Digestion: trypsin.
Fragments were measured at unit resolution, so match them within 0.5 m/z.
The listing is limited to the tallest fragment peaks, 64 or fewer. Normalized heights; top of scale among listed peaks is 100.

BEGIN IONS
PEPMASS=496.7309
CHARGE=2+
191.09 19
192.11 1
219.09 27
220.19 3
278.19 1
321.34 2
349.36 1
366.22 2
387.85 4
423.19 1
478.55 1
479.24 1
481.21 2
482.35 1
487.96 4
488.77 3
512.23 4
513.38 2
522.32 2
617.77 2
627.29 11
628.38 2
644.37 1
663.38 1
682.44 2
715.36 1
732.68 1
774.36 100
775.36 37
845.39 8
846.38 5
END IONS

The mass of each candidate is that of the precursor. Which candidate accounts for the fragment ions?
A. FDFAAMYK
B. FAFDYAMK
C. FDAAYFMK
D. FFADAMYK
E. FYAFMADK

The answer is B, FAFDYAMK.

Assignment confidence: 0.99
Marked peaks:
y6 774.36
y6 13C 775.36
b2 219.09
a2 191.09
y5 627.29
y7 845.39
b7 846.38
parent-H2O++ 487.96
y4 512.23
y6++ 387.85
b3 366.22
b4 481.21
y5 13C 628.38
b6 715.36
y2 278.19